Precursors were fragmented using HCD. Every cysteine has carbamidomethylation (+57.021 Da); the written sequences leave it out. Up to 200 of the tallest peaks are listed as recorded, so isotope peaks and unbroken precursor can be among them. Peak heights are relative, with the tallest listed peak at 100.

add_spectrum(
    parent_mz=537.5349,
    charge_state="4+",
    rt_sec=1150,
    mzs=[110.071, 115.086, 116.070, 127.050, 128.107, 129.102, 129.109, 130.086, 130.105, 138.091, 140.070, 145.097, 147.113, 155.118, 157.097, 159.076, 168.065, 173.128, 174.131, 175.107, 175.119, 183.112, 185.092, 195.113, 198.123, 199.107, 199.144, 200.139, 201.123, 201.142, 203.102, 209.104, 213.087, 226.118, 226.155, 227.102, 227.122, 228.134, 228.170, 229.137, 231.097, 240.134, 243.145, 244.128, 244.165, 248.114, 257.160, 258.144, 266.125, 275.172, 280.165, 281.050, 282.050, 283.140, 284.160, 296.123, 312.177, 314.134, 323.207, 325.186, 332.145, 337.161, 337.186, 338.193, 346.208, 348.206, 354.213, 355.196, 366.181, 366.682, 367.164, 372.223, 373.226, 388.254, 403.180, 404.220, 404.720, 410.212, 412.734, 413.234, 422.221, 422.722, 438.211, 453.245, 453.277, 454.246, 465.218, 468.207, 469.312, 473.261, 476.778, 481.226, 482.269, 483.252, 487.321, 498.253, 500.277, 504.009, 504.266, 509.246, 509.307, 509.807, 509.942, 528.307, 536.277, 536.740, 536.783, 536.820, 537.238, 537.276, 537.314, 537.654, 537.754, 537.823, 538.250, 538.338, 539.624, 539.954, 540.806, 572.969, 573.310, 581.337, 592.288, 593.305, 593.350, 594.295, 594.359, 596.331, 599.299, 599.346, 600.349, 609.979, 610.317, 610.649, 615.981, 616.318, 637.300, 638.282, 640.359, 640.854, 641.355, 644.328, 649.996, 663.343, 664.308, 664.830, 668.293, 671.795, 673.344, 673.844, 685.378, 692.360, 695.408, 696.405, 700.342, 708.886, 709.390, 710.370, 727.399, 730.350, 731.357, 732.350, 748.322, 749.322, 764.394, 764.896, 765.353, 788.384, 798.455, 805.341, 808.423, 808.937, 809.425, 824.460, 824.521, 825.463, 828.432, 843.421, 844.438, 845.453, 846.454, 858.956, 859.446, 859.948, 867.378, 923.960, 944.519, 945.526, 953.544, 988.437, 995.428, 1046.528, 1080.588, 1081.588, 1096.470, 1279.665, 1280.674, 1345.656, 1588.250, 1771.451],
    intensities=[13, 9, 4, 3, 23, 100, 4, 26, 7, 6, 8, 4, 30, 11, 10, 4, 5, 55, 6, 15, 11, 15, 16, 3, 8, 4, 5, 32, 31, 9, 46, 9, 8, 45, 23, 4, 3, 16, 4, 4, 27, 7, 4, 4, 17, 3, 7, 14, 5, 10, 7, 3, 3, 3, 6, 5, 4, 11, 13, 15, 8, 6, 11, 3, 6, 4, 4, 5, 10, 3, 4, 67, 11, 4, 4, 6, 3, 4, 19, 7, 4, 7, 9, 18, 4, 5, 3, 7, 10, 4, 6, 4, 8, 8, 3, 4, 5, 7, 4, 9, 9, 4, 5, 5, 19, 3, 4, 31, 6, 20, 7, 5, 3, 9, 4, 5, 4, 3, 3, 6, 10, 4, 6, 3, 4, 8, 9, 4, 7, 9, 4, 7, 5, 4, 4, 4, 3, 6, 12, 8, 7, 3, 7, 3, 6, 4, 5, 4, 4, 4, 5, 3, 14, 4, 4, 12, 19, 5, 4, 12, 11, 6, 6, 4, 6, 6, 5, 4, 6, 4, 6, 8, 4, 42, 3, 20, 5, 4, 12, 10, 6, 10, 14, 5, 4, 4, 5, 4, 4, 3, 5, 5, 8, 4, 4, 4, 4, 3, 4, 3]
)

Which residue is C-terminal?
The residue is lysine (K).

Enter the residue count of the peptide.
Residues: 20.

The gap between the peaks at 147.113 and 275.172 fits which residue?
The gap equals 128.059 and corresponds to glutamine (Q), which has a residue mass of 128.059.

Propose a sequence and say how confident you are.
{"VTTETAQHAQGAKPQVQPQK": "99%"}

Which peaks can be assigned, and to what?
110.07 → Imm-H
129.10 → y1-H2O
130.09 → y1-NH3
130.11 → y1-H2O isotope
138.09 → y2²⁺
147.11 → y1
173.13 → a2
174.13 → a2 isotope
183.11 → b2-H2O
201.12 → b2
257.16 → y2-H2O
258.14 → y2-NH3
275.17 → y2
284.16 → b3-H2O
314.13 → TTE-H2O internal
325.19 → PQV internal
332.15 → TTE internal
337.16 → AQH internal
354.21 → y3-H2O
355.20 → y3-NH3
372.22 → y3
373.23 → y3 isotope
403.18 → TETA internal
404.22 → y7-NH3²⁺
404.72 → y7-NH3²⁺ isotope
412.73 → y7²⁺
413.23 → y7²⁺ isotope
438.21 → TAQH internal
453.25 → PQVQ internal
453.28 → KPQV internal
454.25 → PQVQ internal isotope
465.22 → QHAQ internal
476.78 → y8²⁺
482.27 → y4-H2O
483.25 → y4-NH3
500.28 → y4
540.81 → y10²⁺
572.97 → y16³⁺
596.33 → y11-NH3²⁺
599.35 → y5
600.35 → y5 isotope
615.98 → y17³⁺
616.32 → y17³⁺ isotope
640.36 → y12²⁺
708.89 → y13²⁺
709.39 → y13²⁺ isotope
710.37 → y6-NH3
727.40 → y6
764.39 → y14-NH3²⁺
764.90 → y14-NH3²⁺ isotope
808.42 → y15²⁺
824.46 → y7
825.46 → y7 isotope
858.96 → y16²⁺